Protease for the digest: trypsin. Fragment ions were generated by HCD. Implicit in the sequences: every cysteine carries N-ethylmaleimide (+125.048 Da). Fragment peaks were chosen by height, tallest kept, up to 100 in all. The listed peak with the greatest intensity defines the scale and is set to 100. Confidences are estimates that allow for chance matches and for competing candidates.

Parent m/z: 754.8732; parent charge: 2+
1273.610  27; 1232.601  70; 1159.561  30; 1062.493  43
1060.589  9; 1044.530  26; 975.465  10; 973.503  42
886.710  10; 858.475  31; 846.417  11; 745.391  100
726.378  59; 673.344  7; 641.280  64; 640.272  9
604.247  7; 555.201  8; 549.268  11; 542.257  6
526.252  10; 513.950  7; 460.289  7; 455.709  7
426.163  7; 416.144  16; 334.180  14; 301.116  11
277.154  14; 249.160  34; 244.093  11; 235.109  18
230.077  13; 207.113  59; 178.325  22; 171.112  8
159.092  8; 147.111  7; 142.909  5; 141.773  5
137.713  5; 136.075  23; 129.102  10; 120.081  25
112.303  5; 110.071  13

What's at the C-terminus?
Arginine (R)

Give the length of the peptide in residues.
Peptide length = 13 residues.

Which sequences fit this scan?
  YIGLSECSAATLR | 99%

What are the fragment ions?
[(136.075, "immonium Y"), (249.160, "a2"), (277.154, "b2"), (334.180, "b3"), (460.289, "y4"), (673.344, "y12(2+)"), (846.417, "y7"), (975.465, "y8"), (1062.493, "y9"), (1232.601, "y11")]

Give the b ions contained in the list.
b2 and b3.

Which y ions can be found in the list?
y4, y7, y8, y9, y11 and y12.

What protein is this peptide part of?
RHTO0S08e07030g1_1 (RHTO0S_08e07030g, A0A061BAB2, Rhodotorula toruloides), residues 151 to 163 (other genes whose proteins hold it: 2).